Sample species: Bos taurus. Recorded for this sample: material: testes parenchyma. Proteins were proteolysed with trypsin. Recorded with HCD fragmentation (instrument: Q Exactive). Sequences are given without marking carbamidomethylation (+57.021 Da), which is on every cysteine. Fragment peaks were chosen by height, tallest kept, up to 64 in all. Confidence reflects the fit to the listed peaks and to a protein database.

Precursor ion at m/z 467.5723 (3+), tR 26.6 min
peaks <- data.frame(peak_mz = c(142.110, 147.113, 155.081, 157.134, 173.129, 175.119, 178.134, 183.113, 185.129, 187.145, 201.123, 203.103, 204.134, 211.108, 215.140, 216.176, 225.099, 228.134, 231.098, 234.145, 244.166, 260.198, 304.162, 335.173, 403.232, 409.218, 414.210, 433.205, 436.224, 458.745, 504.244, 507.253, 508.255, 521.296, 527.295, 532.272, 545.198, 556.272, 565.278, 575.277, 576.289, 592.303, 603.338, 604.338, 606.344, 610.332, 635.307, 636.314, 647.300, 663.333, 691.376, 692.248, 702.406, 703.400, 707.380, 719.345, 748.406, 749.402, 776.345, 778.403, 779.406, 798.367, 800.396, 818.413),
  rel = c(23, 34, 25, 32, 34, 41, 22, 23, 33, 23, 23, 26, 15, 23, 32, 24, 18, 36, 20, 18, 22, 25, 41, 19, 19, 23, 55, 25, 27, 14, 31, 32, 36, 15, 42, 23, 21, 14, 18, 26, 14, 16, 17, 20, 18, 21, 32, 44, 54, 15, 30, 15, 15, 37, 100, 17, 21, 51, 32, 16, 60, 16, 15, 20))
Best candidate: ASIESLHSGPSTSK - fairly high
Modifications: none
Calculated mass: 1399.6943 Da
Error: +0.5 ppm
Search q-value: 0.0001
Source protein: Zinc finger protein 280C (ZNF280C, F1N3D2)
Taxon: Bos taurus
Measured neutral mass: 1399.695 Da
Order not fixed by the main ion series: A1-I3, E4-L6, S8-T12
Ion assignments: 147.113 -> y1, 234.145 -> y2, 663.333 -> y7, 800.396 -> y8, 565.278 -> y11++, 203.103 -> y4-NH3++, 556.272 -> y11-H2O++, 575.277 -> b12-H2O++, 244.166 -> a3